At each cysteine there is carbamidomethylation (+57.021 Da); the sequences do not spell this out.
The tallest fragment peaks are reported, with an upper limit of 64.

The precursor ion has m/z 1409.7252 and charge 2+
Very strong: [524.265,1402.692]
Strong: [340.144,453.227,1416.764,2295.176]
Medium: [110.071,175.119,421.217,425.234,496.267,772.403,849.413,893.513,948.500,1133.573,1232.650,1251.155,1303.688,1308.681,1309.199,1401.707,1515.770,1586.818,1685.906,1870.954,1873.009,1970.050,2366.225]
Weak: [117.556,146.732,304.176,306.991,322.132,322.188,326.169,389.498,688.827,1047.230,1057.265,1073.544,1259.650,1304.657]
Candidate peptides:
- MAHIAPEVVGQVAIPMTGMINGNQAIR (99%)
Modifications: none
Monoisotopic mass: 2817.4452 Da
Error: -3.3 ppm
Bonds covered: 13 of 26
Ion assignments:
110.071,imm(H)
175.119,y1
322.132,b3-H2O
322.188,int(AHI)
326.169,int(PEV)
340.144,b3
425.234,a4
453.227,b4
496.267,a5
524.265,b5
772.403,y7
849.413,b8
948.500,b9
1073.544,y10
1133.573,b11
1232.650,b12
1303.688,b13
1308.681,y25^2+
1402.692,y13
1416.764,b14
1515.770,y14
1586.818,y15
1685.906,y16
1870.954,y18
1970.050,y19
2295.176,y22
2366.225,y23

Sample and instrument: Sample: Homo sapiens. Fragmentation = HCD.